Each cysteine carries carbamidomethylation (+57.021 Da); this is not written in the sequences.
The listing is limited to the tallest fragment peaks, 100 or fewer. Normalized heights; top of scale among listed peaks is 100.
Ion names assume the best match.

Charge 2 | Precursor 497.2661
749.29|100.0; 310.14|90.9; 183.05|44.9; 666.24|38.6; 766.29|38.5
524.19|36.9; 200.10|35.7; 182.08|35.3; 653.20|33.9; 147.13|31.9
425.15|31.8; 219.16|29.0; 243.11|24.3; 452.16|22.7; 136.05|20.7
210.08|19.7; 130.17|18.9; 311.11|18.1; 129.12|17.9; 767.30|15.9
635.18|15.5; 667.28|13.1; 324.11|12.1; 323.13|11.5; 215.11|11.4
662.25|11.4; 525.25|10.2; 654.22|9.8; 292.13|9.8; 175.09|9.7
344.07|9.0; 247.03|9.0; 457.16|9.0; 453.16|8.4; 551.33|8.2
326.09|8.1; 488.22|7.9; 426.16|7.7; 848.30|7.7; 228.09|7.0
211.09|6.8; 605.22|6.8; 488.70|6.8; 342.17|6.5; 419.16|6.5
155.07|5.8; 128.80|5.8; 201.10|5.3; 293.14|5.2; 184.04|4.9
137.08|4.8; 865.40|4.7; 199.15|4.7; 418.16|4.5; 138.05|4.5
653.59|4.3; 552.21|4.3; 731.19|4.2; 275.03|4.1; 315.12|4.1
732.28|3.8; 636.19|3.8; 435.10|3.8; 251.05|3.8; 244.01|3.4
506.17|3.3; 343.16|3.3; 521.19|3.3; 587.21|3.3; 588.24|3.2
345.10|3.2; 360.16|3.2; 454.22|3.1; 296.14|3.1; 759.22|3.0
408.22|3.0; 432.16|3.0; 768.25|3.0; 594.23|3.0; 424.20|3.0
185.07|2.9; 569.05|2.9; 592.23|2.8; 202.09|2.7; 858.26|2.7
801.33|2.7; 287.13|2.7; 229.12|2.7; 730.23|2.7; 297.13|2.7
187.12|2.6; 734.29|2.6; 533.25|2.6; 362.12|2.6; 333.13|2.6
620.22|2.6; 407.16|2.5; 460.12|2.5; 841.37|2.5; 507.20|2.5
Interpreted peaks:
147.13	y1
310.14	y2
425.15	y3
524.19	y4
653.20	y5
766.29	y6
865.40	y7
228.09	b2
129.12	y1-H2O
292.13	y2-H2O
407.16	y3-H2O
506.17	y4-H2O
749.29	y6-NH3
210.08	b2-H2O
323.13	b3-H2O
324.11	b3-NH3
452.16	b4-H2O
551.33	b5-H2O
666.24	b6-H2O
200.10	a2
136.05	immonium Y
426.16	y3 isotope
525.25	y4 isotope
767.30	y6 isotope
Leading candidate: QVLEVDYK
Est. probability: 0.99
Lower-ranked matches: none
Modified residues: none
Bonds covered: 7 of 7
Source protein: Proton-translocating NADH-quinone oxidoreductase, chain L (Tery_0660, Q118H5)
Order not shown by the fragments: none

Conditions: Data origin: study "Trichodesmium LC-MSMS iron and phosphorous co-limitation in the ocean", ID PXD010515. The biological material was derived from Trichodesmium erythraeum IMS101. Sample details: strain: IMS101. Cleaved with trypsin. The instrument used was Orbitrap Fusion. Fragment m/z values are accurate only to about 0.5.